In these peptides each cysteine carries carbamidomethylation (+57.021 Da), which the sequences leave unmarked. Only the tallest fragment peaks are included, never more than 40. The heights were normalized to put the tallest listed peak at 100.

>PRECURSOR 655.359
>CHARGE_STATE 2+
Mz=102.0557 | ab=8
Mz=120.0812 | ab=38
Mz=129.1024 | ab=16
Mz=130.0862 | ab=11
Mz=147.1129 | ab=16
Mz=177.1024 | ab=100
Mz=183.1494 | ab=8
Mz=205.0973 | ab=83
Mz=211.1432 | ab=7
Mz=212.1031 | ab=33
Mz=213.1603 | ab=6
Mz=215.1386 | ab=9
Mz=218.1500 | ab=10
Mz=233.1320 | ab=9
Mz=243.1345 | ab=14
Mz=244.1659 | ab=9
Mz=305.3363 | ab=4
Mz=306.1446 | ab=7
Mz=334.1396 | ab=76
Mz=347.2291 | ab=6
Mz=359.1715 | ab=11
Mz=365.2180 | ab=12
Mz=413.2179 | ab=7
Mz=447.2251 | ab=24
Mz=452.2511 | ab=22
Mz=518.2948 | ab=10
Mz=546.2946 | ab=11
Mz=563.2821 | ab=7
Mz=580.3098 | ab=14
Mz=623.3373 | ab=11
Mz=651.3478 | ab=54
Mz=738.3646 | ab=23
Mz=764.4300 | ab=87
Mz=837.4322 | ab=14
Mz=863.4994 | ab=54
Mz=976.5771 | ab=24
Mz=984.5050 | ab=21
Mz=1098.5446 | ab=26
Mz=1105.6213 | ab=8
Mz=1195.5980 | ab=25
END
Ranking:
- GFELVIAQSFAK (confidence 99%)
Modified residues: none; Chemical formula: C62H96N14O17; Share of listed intensity explained: 77%; Backbone bonds with an ion: 10 of 11; Order not fixed by the main ion series: G1-F2
Labelled peaks:
imm. E	102.0557
imm. F	120.0812
y1-H2O	129.1024
y1-NH3	130.0862
y1	147.1129
a2	177.1024
b2	205.0973
internal LV	213.1603
internal EL-CO	215.1386
y2	218.1500
internal EL	243.1345
a3	306.1446
b3	334.1396
y3	365.2180
b4	447.2251
y4	452.2511
a5	518.2948
b5	546.2946
y5-NH3	563.2821
y5	580.3098
y6	651.3478
y7	764.4300
y8	863.4994
y9	976.5771
y10	1105.6213

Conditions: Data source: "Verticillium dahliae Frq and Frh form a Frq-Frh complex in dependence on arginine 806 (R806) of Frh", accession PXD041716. Sample origin: Verticillium dahliae JR2. Experimental condition: strain: JR2; material: mycelium; medium: simulated xylem medium; time: 2 days; extract: GFP pull-down eluate. Cleaved with trypsin. Instrument used: Q Exactive HF. Fragment peaks have been charge-reduced to 1+ wherever their charge could be determined.